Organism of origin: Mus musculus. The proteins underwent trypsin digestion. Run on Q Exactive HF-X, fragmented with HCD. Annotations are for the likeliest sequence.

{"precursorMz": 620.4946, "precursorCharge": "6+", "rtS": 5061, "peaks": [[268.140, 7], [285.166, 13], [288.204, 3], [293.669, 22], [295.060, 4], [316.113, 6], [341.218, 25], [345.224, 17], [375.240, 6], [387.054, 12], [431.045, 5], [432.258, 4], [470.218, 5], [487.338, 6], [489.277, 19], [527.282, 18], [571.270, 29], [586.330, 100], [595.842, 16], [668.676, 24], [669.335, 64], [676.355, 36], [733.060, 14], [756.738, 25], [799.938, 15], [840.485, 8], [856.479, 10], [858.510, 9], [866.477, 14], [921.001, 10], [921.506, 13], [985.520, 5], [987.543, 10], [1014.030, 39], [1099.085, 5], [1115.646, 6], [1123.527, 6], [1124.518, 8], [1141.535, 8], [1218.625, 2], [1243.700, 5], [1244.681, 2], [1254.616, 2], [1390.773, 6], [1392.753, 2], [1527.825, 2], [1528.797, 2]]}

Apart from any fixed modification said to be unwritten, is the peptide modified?
None to report.

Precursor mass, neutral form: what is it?
That works out to 3716.924 Da: (m/z − 1.00728) × 6.

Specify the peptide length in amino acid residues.
Length: 32 residues.

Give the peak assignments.
b2-17 268.140, b2 285.166, internal GEE 316.113, internal VLAG 341.218, y4 487.338, b9^2+ 571.270, b11^2+ 669.335, y17^3+ 676.355, y19^3+ 733.060, y20^3+ 756.738, y13^2+ 799.938, y7-18 840.485, y14^2+ 856.479, y7 858.510, y15^2+ 921.001, y15^2+ 13C 921.506, y16^2+ 985.520, y8 987.543, y17^2+ 1014.030, y19^2+ 1099.085, y9 1115.646, b9-18 1123.527, b9-17 1124.518, b9 1141.535, y10 1243.700, y11 1390.773, y12 1527.825

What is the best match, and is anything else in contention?
  QRPQWKDSDPVLAGIGEEIAHFQKELEELKAR	99%

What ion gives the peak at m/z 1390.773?
The annotation at m/z 1390.773 is y11, which stands for the last 11 residues (FQKELEELKAR), charge 1+.